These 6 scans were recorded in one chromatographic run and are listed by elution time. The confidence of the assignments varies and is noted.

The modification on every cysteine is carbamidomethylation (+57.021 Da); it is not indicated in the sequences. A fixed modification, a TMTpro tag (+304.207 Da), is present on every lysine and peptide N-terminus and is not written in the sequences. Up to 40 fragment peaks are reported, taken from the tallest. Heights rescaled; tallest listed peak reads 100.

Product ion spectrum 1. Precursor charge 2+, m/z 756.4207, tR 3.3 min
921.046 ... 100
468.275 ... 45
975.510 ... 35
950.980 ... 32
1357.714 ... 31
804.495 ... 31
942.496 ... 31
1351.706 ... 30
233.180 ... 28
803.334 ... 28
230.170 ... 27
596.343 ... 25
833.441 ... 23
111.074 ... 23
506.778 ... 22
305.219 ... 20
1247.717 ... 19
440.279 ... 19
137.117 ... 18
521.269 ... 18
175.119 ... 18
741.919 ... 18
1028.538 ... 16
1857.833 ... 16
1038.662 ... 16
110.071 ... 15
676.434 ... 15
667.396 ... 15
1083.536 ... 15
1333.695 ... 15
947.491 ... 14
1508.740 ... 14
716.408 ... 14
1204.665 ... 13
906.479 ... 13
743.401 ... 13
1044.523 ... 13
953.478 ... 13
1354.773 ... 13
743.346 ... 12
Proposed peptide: YQFSGSSK (probable)
Formula: C56[13C]14H108N12[15N]4O20; Measured neutral mass: 1510.827 Da; Order not fixed by the main ion series: S4-K8
Identified fragments:
a1	440.279
b1	468.275
b2	596.343
b3	743.401

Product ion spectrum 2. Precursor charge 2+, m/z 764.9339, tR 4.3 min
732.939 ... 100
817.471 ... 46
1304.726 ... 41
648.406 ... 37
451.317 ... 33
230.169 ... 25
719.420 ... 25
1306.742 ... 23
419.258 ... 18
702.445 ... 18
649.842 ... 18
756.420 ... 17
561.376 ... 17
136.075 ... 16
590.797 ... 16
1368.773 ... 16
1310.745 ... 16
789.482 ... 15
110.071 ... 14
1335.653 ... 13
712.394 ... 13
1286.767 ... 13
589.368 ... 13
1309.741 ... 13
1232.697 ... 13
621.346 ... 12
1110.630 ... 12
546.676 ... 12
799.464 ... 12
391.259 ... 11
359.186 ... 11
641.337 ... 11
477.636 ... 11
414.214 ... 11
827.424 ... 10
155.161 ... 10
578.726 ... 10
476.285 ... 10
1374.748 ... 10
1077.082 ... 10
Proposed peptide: NGLLDM(+15.99)NK (secure)
Formula: C53[13C]14H115N13[15N]4O20S; Measured neutral mass: 1527.853 Da; Order not fixed by the main ion series: M6-N7
Identified fragments:
a1	391.259
y4²⁺	414.214
b1	419.258
y1	451.317
b2	476.285
a3	561.376
b3	589.368
b4	702.445
y3	712.394
prec-CH4SO²⁺	732.939
prec-NH3²⁺	756.420
a5	789.482
b5-H2O	799.464
b5	817.471
y4	827.424
y7	1110.630

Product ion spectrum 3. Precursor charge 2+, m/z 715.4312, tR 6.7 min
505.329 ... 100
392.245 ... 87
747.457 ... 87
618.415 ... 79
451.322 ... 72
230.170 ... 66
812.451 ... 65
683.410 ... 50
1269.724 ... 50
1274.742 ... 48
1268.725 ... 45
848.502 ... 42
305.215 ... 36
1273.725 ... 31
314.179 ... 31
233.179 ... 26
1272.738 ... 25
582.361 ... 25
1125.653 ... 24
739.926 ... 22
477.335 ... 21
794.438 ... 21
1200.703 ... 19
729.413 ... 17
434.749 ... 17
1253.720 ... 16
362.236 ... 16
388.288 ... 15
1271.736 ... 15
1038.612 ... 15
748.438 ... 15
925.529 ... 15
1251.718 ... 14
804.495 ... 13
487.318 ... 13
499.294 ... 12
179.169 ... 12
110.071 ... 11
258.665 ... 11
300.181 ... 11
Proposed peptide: SIIETMK (secure)
Formula: C51[13C]14H114N10[15N]4O18S; Measured neutral mass: 1428.848 Da; Order not fixed by the main ion series: none
Identified fragments:
whole tag	305.215
b1	392.245
y1	451.322
a2	477.335
b2-H2O	487.318
b2	505.329
y2	582.361
b3	618.415
y3	683.410
b4	747.457
y4-H2O	794.438
y4	812.451
b5	848.502
y5	925.529
y6	1038.612

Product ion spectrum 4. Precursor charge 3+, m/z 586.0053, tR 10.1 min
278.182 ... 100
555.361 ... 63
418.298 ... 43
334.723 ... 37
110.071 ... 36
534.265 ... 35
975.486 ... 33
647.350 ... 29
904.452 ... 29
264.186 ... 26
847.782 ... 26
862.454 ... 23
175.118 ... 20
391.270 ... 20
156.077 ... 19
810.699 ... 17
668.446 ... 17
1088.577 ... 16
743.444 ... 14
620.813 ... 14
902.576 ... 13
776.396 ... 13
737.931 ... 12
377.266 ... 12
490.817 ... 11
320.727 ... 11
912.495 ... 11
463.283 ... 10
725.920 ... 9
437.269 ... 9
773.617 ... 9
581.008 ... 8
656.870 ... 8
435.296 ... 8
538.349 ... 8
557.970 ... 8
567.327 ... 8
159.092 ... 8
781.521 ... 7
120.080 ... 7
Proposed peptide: LHLIAQELPFDR (secure)
Formula: C75[13C]7H131N19[15N]2O21; Measured neutral mass: 1754.994 Da; Order not fixed by the main ion series: P9-D11
Identified fragments:
imm. H	110.071
imm. F	120.080
y1	175.118
b2²⁺	278.182
b3²⁺	334.723
b4²⁺	391.270
b1	418.298
b6²⁺	490.817
y4	534.265
b2	555.361
y5	647.350
b3	668.446
y6	776.396
b4	781.521
y7	904.452
y8	975.486
y9	1088.577

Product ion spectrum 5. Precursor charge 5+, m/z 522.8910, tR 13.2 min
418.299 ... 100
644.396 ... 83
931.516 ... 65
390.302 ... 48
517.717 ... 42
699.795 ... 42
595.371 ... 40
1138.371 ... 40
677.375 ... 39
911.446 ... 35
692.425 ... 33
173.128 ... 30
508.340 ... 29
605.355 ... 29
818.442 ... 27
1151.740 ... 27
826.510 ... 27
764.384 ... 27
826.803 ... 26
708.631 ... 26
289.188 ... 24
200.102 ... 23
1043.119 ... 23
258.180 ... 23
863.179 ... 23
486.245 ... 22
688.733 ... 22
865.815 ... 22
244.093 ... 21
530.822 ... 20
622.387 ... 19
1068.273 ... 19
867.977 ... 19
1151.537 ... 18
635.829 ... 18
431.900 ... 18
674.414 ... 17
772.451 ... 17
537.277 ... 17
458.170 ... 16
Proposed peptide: IPEISIQDMTAQVTSPSGK (probable)
Formula: C101[13C]14H194N24[15N]4O37S; Measured neutral mass: 2609.419 Da; Order not fixed by the main ion series: P2-E3, I4-S15, G18-K19
Identified fragments:
y3-H2O²⁺	289.188
a1	390.302
b1	418.299
y2	508.340
y3	595.371
b3	644.396
y4-H2O	674.414
y4	692.425

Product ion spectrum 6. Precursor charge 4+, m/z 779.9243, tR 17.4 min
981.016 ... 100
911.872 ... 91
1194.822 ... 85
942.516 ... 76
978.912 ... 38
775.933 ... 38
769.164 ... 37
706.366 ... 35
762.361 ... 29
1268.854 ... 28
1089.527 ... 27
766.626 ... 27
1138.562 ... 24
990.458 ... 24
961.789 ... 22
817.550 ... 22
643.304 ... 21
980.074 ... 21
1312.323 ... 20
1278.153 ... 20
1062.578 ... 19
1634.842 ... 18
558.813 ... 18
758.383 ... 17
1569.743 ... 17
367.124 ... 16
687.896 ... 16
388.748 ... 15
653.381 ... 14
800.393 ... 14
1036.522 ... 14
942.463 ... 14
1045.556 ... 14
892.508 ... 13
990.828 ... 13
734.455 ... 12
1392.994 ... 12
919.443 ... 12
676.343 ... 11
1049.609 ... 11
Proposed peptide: GEGTGVLGSLSLPLSELLVADQLCLDR (uncertain)
Measured neutral mass: 3115.668 Da
Identified fragments:
y5	676.343
b5	706.366
y7	919.443
y8	990.458
b9	1062.578
y9	1089.527

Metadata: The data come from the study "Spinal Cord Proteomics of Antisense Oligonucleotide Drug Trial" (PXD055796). organism=Homo sapiens. Recorded for this sample: run type: fraction series; material: spinal cord tissue; extract: high-pH reversed-phase peptide fraction; fraction: 06. The proteins had been digested by trypsin. Mass spectrometer: Orbitrap Astral. Fragmentation method: HCD.